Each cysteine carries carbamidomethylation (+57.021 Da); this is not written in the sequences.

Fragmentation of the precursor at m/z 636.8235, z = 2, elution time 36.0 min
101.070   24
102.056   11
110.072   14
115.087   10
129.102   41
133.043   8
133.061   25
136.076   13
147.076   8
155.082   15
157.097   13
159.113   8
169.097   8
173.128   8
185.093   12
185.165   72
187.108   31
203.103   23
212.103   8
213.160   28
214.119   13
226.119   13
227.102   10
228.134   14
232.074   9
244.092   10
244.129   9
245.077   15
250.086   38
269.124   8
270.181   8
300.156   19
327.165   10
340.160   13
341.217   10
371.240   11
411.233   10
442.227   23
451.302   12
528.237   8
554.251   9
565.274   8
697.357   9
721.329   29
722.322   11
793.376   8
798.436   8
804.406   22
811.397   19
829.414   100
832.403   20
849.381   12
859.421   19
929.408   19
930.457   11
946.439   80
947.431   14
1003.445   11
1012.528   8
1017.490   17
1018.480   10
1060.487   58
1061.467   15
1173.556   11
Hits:
1. VLGGPGAGKGTQCA, secure, 99%
Error: +2.5 ppm
Explained intensity: 37%
Cleavages seen: 6 of 13
Protein match: UMP-CMP kinase (Cmpk1, Q9DBP5)
Protein positions: 8-21
Organism: Mus musculus
Measured neutral mass: 1271.632 Da
Stretches of unproven order: V1-L2, G6-A7, G8-Q12, C13-A14
Assignments:
y2: 250.086
y7: 721.329
y9: 849.381
y10: 946.439
y12: 1060.487
b2: 213.160
b3: 270.181
y2-H2O: 232.074
y10-NH3: 929.408
a2: 185.165
GGP internal: 212.103
PGA internal: 226.119
LGG internal: 228.134
GGPG internal: 269.124
PGAGK internal: 411.233
Q immonium: 101.070
C(cam) immonium: 133.043

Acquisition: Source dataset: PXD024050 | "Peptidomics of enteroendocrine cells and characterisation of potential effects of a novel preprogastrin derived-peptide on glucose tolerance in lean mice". The sample was obtained from Mus musculus. Undigested sample; no protease applied. For these measurements the instrument was Q Exactive.